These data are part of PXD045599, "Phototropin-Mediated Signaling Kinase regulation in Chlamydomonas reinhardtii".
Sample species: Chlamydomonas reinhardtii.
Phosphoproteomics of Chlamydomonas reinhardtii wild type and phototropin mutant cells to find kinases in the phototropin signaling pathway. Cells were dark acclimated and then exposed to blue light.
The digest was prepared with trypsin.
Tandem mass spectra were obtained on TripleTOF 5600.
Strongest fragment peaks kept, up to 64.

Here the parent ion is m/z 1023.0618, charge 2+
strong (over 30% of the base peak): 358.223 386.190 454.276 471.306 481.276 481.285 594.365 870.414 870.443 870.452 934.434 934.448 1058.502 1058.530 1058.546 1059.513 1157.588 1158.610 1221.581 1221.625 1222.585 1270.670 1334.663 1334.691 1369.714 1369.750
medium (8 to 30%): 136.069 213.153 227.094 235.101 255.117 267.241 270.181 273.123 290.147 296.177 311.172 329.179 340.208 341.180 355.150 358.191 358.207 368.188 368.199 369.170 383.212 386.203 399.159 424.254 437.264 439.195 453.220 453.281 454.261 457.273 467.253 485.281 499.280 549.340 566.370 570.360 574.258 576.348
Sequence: ILGGTGIVIVSTPEGLM(+15.99)TDR (prob. 90%)
Theoretical neutral mass: 2044.0874 Da | Intensity explained: 22% | Bond coverage: 4 of 19 | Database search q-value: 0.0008 | Protein: Small ribosomal subunit protein uS8c (rps8, P59775) | Residues: 106-125 | Protein's organism: Chlamydomonas reinhardtii | Observed mass: 2044.109 Da | Order taken from the database: I1-V8, V10-T12, P13-T18, D19-R20
What each peak is: y2-NH3 at 273.123, y2 at 290.147, b5-H2O at 424.254, b6-H2O at 481.276, b7-H2O at 594.365, y8 at 934.434, y11-CH4SO at 1157.588, y11 at 1221.581, y11 13C at 1222.585, y12-CH4SO at 1270.670, y12 at 1334.663